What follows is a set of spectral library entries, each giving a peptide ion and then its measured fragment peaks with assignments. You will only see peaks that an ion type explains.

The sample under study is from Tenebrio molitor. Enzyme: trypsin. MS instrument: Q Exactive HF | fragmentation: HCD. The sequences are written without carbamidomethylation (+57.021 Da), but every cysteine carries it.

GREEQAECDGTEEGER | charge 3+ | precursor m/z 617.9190
[133.043,47.71%] immonium C(cam)
[158.093,6.68%] y1-NH3
[159.077,6.86%] int(GT)
[173.092,7.46%] int(AE-CO)
[175.119,35.72%] y1
[183.077,5.75%] int(AE-H2O)
[201.088,15.58%] int(AE)
[214.130,6.55%] b2
[276.065,20.07%] int(CD)
[300.641,8.75%] b5^2
[327.153,5.34%] b6-H2O^2
[327.649,5.73%] b6-NH3^2
[333.087,6.89%] int(CDG)
[336.159,8.97%] b6^2
[343.172,7.86%] b3
[361.184,49.10%] y3
[380.167,6.96%] y7-H2O^2
[400.682,6.67%] b7^2
[444.220,7.18%] a4
[472.216,36.04%] b4
[490.228,57.57%] y4
[517.699,8.09%] y9-H2O^2
[572.277,6.93%] a5
[583.247,8.47%] b5-NH3
[600.275,68.60%] b5
[643.317,35.94%] a6
[654.284,13.23%] b6-NH3
[671.311,78.66%] b6
[720.315,27.42%] y6
[759.331,25.78%] y7-H2O
[772.363,26.44%] a7
[777.339,100.00%] y7
[783.326,7.56%] b7-NH3
[800.355,94.92%] b7
[874.355,23.85%] y8-H2O
[892.365,62.21%] y8
[1034.389,27.59%] y9-H2O
[1052.397,55.66%] y9
[1075.415,14.39%] b9
[1132.437,7.26%] b10
[1163.427,8.29%] y10-H2O
[1181.437,11.54%] y10
Confidence: firm

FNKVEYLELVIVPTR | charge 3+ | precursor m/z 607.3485
[120.081,33.08%] immonium F
[136.076,40.33%] immonium Y
[158.092,4.94%] y1-NH3
[175.119,25.90%] y1
[185.165,21.07%] int(LV-CO)
[187.113,3.26%] y3^2
[199.108,3.41%] int(PT)
[213.160,14.83%] int(LV)
[215.139,5.65%] int(LE-CO)
[228.134,7.35%] y4-NH3^2
[243.133,9.01%] int(LE)
[262.118,3.60%] b2
[356.190,17.36%] y3-NH3
[373.220,47.12%] y3
[390.212,4.16%] b3
[472.288,48.00%] y4
[489.284,4.72%] b4
[512.261,3.57%] b8^2
[585.372,100.00%] y5
[600.311,21.78%] b5-H2O
[618.323,6.52%] b5
[684.441,45.29%] y6
[781.385,11.10%] b6
[797.526,18.16%] y7
[876.457,3.40%] b7-H2O
[894.474,7.82%] b7
[926.576,6.99%] y8
[1006.491,3.72%] b8-NH3
[1023.517,22.57%] b8
[1136.598,9.69%] b9
Confidence: firm

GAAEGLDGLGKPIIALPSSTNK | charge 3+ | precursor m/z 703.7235
[129.066,32.02%] b2
[129.102,75.89%] y1-H2O
[130.086,13.81%] y1-NH3
[147.113,23.36%] y1
[173.091,7.57%] y3-NH3^2
[200.103,28.64%] b3
[228.134,13.29%] int(GLG)
[240.096,6.77%] int(AEG-H2O)
[258.106,12.00%] int(AEG)
[261.154,11.11%] y2
[286.137,7.05%] int(GLD)
[329.142,7.32%] b4
[343.161,8.66%] int(GLDG)
[395.267,8.87%] int(PIIA)
[485.262,7.36%] b11^2
[536.264,7.01%] y5
[615.318,9.04%] y6-H2O
[616.293,9.20%] y6-NH3
[633.320,100.00%] y6
[746.406,22.18%] y7
[766.366,6.85%] b9-H2O
[805.962,8.19%] y16^2
[817.442,24.88%] y8
[891.015,10.66%] y18^2
[930.530,15.36%] y9
[1140.658,49.67%] y11
Confidence: firm

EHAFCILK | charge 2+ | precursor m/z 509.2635
[110.072,46.07%] immonium H
[120.081,15.92%] immonium F
[129.102,68.60%] y1-H2O
[130.086,55.42%] y1-NH3
[133.043,14.51%] immonium C(cam)
[147.113,70.95%] y1
[191.119,3.92%] int(AF-CO)
[209.103,9.25%] int(HA)
[219.112,5.65%] int(AF)
[239.114,12.20%] a2
[242.186,5.51%] y2-H2O
[246.127,6.26%] int(CI-CO)
[249.098,100.00%] b2-H2O
[260.196,34.25%] y2
[267.108,64.16%] b2
[274.122,11.08%] int(CI)
[308.105,13.90%] int(FC)
[320.135,34.28%] b3-H2O
[338.145,24.48%] b3
[373.281,11.59%] y3
[379.143,47.02%] int(AFC)
[387.205,4.40%] int(CIL)
[421.190,12.10%] int(FCI)
[444.741,30.15%] y7^2
[467.203,21.33%] b4-H2O
[485.218,9.16%] b4
[492.229,18.70%] int(AFCI)
[500.257,13.55%] p-H2O^2
[516.205,8.95%] int(HAFC)
[533.313,18.21%] y4
[627.234,33.30%] b5-H2O
[645.245,24.30%] b5
[680.383,33.98%] y5
[730.331,3.65%] a6
[740.317,5.69%] b6-H2O
[751.417,79.05%] y6
[758.327,14.47%] b6
Confidence: firm

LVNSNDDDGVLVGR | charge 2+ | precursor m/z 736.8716
[158.092,11.20%] y1-NH3
[175.119,74.00%] y1
[185.165,100.00%] a2
[213.160,54.31%] b2
[232.140,63.71%] y2
[283.139,23.54%] int(VNS-H2O)
[301.149,11.13%] int(VNS)
[327.202,19.47%] b3
[331.206,22.07%] y3
[444.294,46.89%] y4
[600.384,63.54%] y6
[715.407,27.66%] y7
[728.368,12.57%] p-NH3^2
[830.442,42.00%] y8
[945.473,35.74%] y9
[1042.479,14.99%] y10-NH3
[1059.514,57.86%] y10
[1146.532,47.83%] y11
[1242.560,12.35%] y12-H2O
[1243.553,22.41%] y12-NH3
[1260.587,53.31%] y12
Confidence: firm

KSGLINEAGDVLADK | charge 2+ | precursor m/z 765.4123
[129.102,100.00%] y1-H2O
[130.086,23.25%] y1-NH3
[143.118,16.65%] int(GL-CO)
[147.113,46.86%] y1
[171.112,13.68%] int(GL)
[198.123,7.85%] b2-H2O
[216.134,12.63%] b2
[228.134,6.53%] int(IN)
[244.093,5.06%] int(NE)
[244.130,7.05%] y2-H2O
[262.139,46.24%] y2
[333.176,43.72%] y3
[341.219,5.01%] int(LIN)
[358.246,11.57%] a4
[386.240,13.22%] b4
[446.260,25.96%] y4
[471.329,18.10%] a5
[493.250,8.37%] b10^2
[499.324,18.67%] b5
[545.328,24.43%] y5
[717.378,18.15%] y7
[742.398,7.18%] b7
[756.407,11.03%] p-H2O^2
[756.903,14.47%] p-NH3^2
[788.415,25.64%] y8
[813.444,6.83%] b8
[917.454,14.40%] y9
[985.496,31.47%] b10
[1031.500,46.72%] y10
[1084.559,27.82%] b11
[1144.587,25.71%] y11
[1197.645,12.71%] b12
[1268.677,10.62%] b13
[1314.675,12.64%] y13
[1383.722,10.53%] b14
[1384.706,9.04%] y14-NH3
[1401.726,20.81%] y14
Confidence: firm